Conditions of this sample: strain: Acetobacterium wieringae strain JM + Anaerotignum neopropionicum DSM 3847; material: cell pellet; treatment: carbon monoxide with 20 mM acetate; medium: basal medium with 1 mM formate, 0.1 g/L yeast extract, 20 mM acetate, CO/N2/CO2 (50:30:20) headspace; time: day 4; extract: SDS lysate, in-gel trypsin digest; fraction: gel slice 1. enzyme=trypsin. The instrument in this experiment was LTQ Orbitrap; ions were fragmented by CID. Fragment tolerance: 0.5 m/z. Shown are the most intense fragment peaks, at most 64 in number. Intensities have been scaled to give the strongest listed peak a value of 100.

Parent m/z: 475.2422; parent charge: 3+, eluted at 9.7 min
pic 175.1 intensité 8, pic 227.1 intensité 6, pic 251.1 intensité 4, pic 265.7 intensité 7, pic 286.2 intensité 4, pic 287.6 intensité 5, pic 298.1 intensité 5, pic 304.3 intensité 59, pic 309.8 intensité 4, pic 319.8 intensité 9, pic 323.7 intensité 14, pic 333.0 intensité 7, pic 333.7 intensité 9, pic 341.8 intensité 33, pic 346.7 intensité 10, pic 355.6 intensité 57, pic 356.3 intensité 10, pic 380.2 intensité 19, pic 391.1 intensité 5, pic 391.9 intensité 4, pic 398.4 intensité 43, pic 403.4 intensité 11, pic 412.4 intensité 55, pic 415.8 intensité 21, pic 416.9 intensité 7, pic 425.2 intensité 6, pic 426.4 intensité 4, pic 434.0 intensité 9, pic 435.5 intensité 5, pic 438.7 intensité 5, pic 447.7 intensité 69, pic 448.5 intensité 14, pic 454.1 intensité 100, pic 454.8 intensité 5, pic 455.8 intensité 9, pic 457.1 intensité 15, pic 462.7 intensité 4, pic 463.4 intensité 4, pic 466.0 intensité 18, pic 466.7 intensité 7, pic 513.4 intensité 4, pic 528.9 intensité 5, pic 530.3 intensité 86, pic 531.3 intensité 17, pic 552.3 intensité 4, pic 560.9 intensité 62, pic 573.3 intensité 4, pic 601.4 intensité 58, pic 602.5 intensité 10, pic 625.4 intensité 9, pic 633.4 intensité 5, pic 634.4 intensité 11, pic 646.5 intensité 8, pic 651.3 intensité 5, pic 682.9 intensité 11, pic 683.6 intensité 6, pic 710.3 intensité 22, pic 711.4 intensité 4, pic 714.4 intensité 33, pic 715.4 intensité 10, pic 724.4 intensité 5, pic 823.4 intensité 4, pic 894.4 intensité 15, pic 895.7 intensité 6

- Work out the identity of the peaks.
  y1 +R at 175.1, y2 +E at 304.3, y4 +PE at 530.3, y4(2+) at 265.7, y5 +A at 601.4, y6 +L at 714.4, y11(2+) at 634.4, b5 at 573.3, b6 +H at 710.3, b6(2+) at 355.6, b7 +L at 823.4, b7(2+) at 412.4, b8 +A at 894.4, b8(2+) at 447.7, b10(2+) +PE at 560.9, y2-H2O at 286.2, b6-H2O(2+) at 346.7, b7-H2O(2+) at 403.4, b11(2+) or y11-H2O(2+) at 625.4, y4+i at 531.3, y5+i at 602.5, b6+i at 711.4, y6+i at 715.4

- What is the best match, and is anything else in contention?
  RPAM[Oxidation]THLAPEER
Est. probability: 99%
Other contenders: -

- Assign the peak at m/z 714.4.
  m/z 714.4 is due to y6, that is, the last 6 residues (LAPEER), charge 1+.

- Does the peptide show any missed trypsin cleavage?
  Missed sites: 0.

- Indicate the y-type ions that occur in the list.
  y1, y2, y4, y5, y6 and y11.